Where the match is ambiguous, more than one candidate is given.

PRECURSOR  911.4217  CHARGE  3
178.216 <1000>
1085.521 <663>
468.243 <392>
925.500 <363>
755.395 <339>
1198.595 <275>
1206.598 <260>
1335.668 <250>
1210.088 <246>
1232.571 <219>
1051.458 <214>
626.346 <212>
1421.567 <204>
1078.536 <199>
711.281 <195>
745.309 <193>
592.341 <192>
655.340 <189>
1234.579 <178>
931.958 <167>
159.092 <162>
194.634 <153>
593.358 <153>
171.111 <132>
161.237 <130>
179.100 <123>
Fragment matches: y4 (468.243); y7 +TSV (755.395); y9 +GI (925.500); y10 +C(+57.02) (1085.521); y11 +I (1198.595); b12 (1421.567); b12²⁺ (711.281)
Likeliest peptide: ADQELM(+15.99)TYSHDNIIC(+57.02)GITSVSFSK, probability 90%
Share of listed intensity explained: 36%
Bonds covered: 6 of 23
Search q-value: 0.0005
Organism: Homo sapiens
Residues whose order the peaks leave open: A1-N12, G16-I17, T18-V20, S21-K24

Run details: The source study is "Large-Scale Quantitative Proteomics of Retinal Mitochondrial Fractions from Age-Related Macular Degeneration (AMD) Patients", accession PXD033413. Sample source (organism): Homo sapiens. Sample details: material: retinal pigment epithelium, organelle-enriched fraction; clinical group: early AMD (Minnesota Grading System stage 2). Enzyme: trypsin. Spectra from Orbitrap Fusion Lumos.